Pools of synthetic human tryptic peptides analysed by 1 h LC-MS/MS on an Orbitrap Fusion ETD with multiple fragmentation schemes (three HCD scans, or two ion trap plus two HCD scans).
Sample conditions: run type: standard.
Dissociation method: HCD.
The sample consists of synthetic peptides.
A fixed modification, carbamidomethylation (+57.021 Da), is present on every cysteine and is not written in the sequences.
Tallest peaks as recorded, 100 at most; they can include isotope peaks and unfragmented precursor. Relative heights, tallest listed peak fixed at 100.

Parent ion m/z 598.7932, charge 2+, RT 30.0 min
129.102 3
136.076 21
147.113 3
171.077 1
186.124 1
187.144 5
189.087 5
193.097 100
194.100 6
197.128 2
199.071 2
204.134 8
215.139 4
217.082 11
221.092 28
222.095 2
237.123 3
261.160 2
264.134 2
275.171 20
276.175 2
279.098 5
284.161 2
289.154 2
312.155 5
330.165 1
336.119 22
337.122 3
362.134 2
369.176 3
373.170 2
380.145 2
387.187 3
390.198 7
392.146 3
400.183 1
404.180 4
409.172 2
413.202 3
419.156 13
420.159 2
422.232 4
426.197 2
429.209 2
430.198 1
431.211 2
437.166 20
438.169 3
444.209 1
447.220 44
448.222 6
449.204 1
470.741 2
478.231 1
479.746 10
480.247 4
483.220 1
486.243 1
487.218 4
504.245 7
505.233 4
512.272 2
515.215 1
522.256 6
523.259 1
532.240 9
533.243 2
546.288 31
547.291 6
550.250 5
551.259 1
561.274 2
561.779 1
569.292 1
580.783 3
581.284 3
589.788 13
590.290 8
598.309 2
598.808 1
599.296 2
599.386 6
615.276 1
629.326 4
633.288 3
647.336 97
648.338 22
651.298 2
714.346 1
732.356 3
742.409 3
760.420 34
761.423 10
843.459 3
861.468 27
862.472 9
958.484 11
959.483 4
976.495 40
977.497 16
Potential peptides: {"GYDTLTVGDAGK": 0.99}
Formula: C51H81N13O20
Calculated mass: 1195.5721 Da
Precursor error: -0.2 ppm
Intensity explained: 91%
Bonds covered: 10 of 11
Precursor neutral mass: 1195.572 Da
Order not fixed by the main ion series: G1-Y2
Marked peaks: 129.102 [y1-H2O+], 136.076 [immonium Y], 147.113 [y1+], 186.124 [y2-H2O+], 187.144 [internal TL-CO], 189.087 [internal DT-CO], 193.097 [a2+], 194.100 [a2+ isotope], 197.128 [internal TL-H2O], 199.071 [internal DT-H2O], 204.134 [y2+], 215.139 [internal TL], 217.082 [internal DT], 221.092 [b2+], 222.095 [b2+ isotope], 275.171 [y3+], 276.175 [y3+ isotope], 279.098 [internal YD], 312.155 [internal DTL-H2O], 330.165 [internal DTL], 336.119 [b3+], 337.122 [b3+ isotope], 362.134 [internal YDT-H2O], 373.170 [y4-NH3+], 380.145 [internal YDT], 390.198 [y4+], 409.172 [a4+], 419.156 [b4-H2O+], 420.159 [b4-H2O+ isotope], 422.232 [y9-H2O++], 429.209 [y5-H2O+], 430.198 [y5-NH3+], 431.211 [internal DTLT], 437.166 [b4+], 438.169 [b4+ isotope], 447.220 [y5+], 448.222 [y5+ isotope], 479.746 [y10-H2O++], 480.247 [y10-H2O++ isotope], 522.256 [a5+], 523.259 [a5+ isotope], 532.240 [b5-H2O+], 533.243 [b5-H2O+ isotope], 546.288 [y6+], 547.291 [y6+ isotope], 550.250 [b5+], 551.259 [b5+ isotope], 561.274 [y11-H2O++], 561.779 [y11-H2O++ isotope], 589.788 [precursor-H2O++], 590.290 [precursor-H2O++ isotope], 629.326 [y7-H2O+], 633.288 [b6-H2O+], 647.336 [y7+], 648.338 [y7+ isotope], 651.298 [b6+], 732.356 [b7-H2O+], 742.409 [y8-H2O+], 760.420 [y8+], 761.423 [y8+ isotope], 843.459 [y9-H2O+], 861.468 [y9+], 862.472 [y9+ isotope], 958.484 [y10-H2O+], 959.483 [y10-H2O+ isotope], 976.495 [y10+], 977.497 [y10+ isotope]